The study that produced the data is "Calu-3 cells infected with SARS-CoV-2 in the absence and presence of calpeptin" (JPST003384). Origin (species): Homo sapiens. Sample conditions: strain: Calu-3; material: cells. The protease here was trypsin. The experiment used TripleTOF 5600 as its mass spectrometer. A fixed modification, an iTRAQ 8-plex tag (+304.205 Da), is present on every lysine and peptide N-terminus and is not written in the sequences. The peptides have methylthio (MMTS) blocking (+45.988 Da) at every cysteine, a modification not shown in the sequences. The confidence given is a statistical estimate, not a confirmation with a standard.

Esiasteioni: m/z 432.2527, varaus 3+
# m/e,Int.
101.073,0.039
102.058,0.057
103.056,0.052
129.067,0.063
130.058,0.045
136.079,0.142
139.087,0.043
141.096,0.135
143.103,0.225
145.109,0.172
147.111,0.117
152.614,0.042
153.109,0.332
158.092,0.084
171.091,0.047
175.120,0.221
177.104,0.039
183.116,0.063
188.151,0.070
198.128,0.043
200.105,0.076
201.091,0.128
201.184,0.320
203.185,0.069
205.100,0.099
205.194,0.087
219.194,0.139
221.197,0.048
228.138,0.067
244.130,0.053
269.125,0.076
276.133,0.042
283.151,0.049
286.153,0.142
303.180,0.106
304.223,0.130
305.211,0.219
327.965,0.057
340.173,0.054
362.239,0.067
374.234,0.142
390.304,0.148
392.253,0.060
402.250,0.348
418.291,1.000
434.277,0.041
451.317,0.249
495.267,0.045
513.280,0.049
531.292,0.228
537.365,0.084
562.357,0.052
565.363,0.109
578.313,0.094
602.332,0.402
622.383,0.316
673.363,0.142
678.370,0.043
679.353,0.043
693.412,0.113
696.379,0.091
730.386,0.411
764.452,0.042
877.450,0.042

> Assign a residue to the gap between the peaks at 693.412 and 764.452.
The gap equals 71.040 and corresponds to alanine (A), which has a residue mass of 71.037.

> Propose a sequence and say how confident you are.
LFGAAEVQR, confident, 99%

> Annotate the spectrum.
175.120 is y1, 303.180 is y2, 402.250 is y3, 531.292 is y4, 602.332 is y5, 673.363 is y6, 730.386 is y7, 877.450 is y8, 418.291 is b1, 565.363 is b2, 622.383 is b3, 693.412 is b4, 764.452 is b5, 158.092 is y1-NH3, 286.153 is y2-NH3, 513.280 is y4-H2O, 390.304 is a1, 537.365 is a2, 129.067 is int GA, 200.105 is int GAA, 276.133 is int FGA, 305.211 is cleaved tag

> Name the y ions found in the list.
y1, y2, y3, y4, y5, y6, y7 and y8.

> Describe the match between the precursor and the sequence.
Theory gives m/z 432.2522; the error is then +1.1 ppm.